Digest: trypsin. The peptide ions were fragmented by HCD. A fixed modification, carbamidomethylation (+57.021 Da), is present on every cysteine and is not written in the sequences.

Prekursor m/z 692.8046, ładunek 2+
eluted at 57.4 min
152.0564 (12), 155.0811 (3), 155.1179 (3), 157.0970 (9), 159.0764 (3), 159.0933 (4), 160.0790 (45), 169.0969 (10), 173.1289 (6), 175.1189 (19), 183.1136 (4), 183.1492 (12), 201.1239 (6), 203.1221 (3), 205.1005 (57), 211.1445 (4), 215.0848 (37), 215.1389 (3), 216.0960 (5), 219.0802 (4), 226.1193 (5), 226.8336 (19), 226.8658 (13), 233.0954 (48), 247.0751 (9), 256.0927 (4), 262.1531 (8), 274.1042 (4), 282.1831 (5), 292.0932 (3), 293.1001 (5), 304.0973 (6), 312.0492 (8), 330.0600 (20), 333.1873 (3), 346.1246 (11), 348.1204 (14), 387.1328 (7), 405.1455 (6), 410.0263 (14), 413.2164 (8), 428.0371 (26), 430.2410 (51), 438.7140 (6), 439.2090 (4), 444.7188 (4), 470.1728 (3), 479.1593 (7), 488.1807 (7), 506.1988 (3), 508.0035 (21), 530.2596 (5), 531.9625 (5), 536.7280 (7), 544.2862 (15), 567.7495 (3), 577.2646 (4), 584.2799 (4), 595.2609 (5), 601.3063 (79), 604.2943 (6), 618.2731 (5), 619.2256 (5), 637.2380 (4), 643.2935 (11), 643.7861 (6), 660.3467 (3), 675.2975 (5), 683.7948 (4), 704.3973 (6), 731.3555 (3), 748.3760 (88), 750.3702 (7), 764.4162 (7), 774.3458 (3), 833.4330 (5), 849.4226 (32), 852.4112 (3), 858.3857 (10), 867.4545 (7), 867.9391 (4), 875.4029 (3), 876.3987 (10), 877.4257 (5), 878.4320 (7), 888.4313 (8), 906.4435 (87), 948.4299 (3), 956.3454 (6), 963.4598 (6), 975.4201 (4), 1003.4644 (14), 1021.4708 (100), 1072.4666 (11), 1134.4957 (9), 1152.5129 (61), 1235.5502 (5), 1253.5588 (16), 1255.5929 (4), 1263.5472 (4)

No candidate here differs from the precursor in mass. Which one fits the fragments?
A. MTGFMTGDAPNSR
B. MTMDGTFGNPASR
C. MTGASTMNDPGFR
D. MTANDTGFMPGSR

Candidate B: MTMDGTFGNPASR. Compare the matched b and y ions: 7 for A, 15 for B, 4 for C and 6 for D.

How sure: very high
Annotation: 159.08 is GT internal, 169.10 is PA internal, 175.12 is y1+, 205.10 is a2+, 215.08 is b2-H2O+, 219.08 is MD-CO internal, 233.10 is b2+, 247.08 is MD internal, 256.09 is DGT-H2O internal, 262.15 is y2+, 274.10 is DGT internal, 304.10 is MDG internal, 333.19 is y3+, 346.12 is b3-H2O+, 348.12 is TMD internal, 405.15 is TMDG internal, 413.22 is y4-NH3+, 430.24 is y4+, 444.72 is y9-H2O++, 479.16 is b4+, 544.29 is y5+, 567.75 is y11-H2O++, 584.28 is y6-NH3+, 601.31 is y6+, 618.27 is y12-H2O++, 619.23 is b6-H2O+, 637.24 is b6+, 683.79 is precursor-H2O++, 748.38 is y7+, 849.42 is y8+, 888.43 is y9-H2O+, 906.44 is y9+, 1003.46 is y10-H2O+, 1021.47 is y10+, 1134.50 is y11-H2O+, 1152.51 is y11+, 1235.55 is y12-H2O+, 1253.56 is y12+